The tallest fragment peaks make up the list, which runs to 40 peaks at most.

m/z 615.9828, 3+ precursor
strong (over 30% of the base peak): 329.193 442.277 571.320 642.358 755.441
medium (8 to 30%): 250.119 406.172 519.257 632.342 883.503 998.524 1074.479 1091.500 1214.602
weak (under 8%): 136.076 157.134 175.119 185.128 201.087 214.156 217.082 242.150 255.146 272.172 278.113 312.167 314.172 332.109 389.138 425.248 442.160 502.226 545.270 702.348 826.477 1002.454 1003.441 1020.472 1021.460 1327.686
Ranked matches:
* NYQILSEDGALAEIGPR [high]
Elemental formula: C80H128N22O28 | Calculated mass: 1844.9268 Da | Error: -0.1 ppm | Matched intensity: 97% | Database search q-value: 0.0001 | Order not shown by the fragments: N1-Y2, S6-E7
Peak identities: 175.119 = y1; 272.172 = y2; 329.193 = y3; 442.277 = y4; 571.320 = y5; 642.358 = y6; 755.441 = y7; 826.477 = y8; 883.503 = y9; 998.524 = y10; 1214.602 = y12; 1327.686 = y13; 278.113 = b2; 406.172 = b3; 519.257 = b4; 632.342 = b5; 1020.472 = b9; 1091.500 = b10; 255.146 = y2-NH3; 312.167 = y3-NH3; 425.248 = y4-NH3; 502.226 = b4-NH3; 702.348 = b6-NH3; 1002.454 = b9-H2O; 1003.441 = b9-NH3; 1074.479 = b10-NH3; 250.119 = a2; 157.134 = AL-CO internal; 185.128 = AL internal; 201.087 = AE internal; 214.156 = QI-CO internal; 217.082 = SE internal; 242.150 = QI internal; 314.172 = LAE internal; 332.109 = SED internal; 136.076 = Y immonium

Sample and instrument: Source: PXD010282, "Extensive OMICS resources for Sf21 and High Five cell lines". The study covers Spodoptera frugiperda and Trichoplusia ni. Cleavage enzyme: trypsin. Note that fragments of known charge are reported as if singly charged.